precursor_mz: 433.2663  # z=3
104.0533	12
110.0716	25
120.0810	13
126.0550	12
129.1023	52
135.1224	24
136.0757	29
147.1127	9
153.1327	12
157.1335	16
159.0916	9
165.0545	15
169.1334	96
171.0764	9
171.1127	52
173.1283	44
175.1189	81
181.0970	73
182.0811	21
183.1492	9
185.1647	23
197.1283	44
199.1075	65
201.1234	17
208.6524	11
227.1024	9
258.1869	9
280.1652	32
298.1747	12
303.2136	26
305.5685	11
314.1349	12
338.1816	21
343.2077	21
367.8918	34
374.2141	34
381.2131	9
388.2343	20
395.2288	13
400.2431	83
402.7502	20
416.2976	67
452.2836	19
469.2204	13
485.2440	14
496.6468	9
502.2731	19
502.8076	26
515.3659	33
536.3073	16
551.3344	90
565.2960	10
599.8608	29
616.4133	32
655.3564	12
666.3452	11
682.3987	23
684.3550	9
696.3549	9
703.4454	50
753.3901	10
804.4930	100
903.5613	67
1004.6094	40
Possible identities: {"VPPTVTSTVLKR": 0.99}
Matched intensity: 69%
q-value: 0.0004
Protein's organism: Mus musculus
Neutral mass: 1296.777 Da
Stretches of unproven order: none
Peak identities: 169.1334 -> a2; 171.1127 -> int PT-CO; 173.1283 -> int TV-CO; 175.1189 -> y1; 181.0970 -> int PT-H2O; 197.1283 -> b2; 199.1075 -> int PT; 201.1234 -> int TV; 208.6524 -> y3²⁺; 258.1869 -> y4²⁺; 280.1652 -> int PTV-H2O; 298.1747 -> int PTV; 303.2136 -> y2; 367.8918 -> y10³⁺; 395.2288 -> b4; 400.2431 -> y11³⁺; 402.7502 -> y7²⁺; 416.2976 -> y3; 452.2836 -> y8²⁺; 502.8076 -> y9²⁺; 515.3659 -> y4; 551.3344 -> y10²⁺; 599.8608 -> y11²⁺; 616.4133 -> y5; 703.4454 -> y6; 804.4930 -> y7; 903.5613 -> y8; 1004.6094 -> y9

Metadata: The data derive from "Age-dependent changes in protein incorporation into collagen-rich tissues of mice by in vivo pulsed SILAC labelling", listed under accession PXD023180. The sample was sourced from Mus musculus. The sample: treatment: pulsed SILAC heavy lysine diet. The sample was digested using trypsin. Peptide fragmentation: HCD.